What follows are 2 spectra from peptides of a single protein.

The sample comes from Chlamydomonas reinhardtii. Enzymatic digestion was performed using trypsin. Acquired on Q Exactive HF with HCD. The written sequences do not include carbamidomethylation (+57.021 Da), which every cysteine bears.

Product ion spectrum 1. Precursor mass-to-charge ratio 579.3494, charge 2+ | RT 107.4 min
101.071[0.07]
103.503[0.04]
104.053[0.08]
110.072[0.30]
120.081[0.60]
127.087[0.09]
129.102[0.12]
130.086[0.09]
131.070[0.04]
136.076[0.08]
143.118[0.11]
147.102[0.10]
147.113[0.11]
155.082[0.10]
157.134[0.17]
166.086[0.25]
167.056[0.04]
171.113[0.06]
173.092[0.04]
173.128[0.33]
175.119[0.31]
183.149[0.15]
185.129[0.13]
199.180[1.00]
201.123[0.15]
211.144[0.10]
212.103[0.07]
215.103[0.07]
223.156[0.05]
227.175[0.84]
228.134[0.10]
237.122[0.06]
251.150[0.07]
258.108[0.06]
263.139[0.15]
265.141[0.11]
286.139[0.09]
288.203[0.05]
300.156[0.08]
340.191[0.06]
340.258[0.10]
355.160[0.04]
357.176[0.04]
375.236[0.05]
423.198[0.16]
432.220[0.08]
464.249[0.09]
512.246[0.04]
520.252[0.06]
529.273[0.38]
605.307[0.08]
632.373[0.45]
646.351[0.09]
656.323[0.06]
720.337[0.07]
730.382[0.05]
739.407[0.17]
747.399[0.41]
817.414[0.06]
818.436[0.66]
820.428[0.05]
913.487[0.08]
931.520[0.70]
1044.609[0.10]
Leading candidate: ILLADGSISIR, firm, 99%
Ions assigned: 157.13 is int(LA-CO), 173.13 is int(SI-CO), 175.12 is y1, 185.13 is int(LA), 199.18 is a2, 201.12 is int(SI), 227.18 is b2, 288.20 is y2, 300.16 is int(LAD), 340.26 is b3, 357.18 is int(LADG), 375.24 is y3, 632.37 is y6, 747.40 is y7, 818.44 is y8, 931.52 is y9, 1044.61 is y10

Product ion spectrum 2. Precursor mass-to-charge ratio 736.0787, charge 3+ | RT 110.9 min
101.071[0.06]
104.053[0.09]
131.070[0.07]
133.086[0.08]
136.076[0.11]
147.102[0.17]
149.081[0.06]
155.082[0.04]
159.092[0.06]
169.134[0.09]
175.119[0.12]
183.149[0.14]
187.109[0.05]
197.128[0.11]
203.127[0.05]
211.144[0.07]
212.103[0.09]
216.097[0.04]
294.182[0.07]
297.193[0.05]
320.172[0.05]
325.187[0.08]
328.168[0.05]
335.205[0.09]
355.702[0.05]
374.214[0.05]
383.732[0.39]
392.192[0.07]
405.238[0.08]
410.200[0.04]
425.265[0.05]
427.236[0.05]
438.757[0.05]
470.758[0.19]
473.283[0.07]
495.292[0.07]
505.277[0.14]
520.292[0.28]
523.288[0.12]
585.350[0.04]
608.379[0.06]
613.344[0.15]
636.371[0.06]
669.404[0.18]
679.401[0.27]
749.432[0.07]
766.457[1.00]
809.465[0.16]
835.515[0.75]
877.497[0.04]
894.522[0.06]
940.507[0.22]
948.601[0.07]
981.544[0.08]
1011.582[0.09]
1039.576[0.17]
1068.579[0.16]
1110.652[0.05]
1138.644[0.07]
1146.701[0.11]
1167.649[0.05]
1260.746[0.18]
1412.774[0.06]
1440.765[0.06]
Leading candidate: YRPPVPVMVVSSQPPVVAQR, firm, 99%
Ions assigned: 101.07 is imm(Q), 104.05 is imm(M), 136.08 is imm(Y), 169.13 is int(PV-CO), 175.12 is y1, 187.11 is int(VS), 197.13 is int(PV), 216.10 is int(SQ), 294.18 is int(PPV), 320.17 is b2, 328.17 is int(PVM), 335.21 is y6++, 355.70 is b6++, 374.21 is y3, 383.73 is y7++, 405.24 is b7++, 427.24 is int(VPVM), 470.76 is b8++, 473.28 is y4, 495.29 is int(PVVAQ), 520.29 is b9++, 585.35 is a5, 613.34 is b5, 669.40 is y6, 749.43 is y7-NH3, 766.46 is y7, 809.47 is b7, 877.50 is y8-NH3, 894.52 is y8, 940.51 is b8, 981.54 is y9, 1011.58 is a9, 1039.58 is b9, 1068.58 is y10, 1110.65 is a10, 1138.64 is b10, 1167.65 is y11, 1412.77 is a13, 1440.77 is b13

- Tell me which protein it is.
  Pyruvate kinase (CHLRE_05g234700v5, A0A2K3DST4).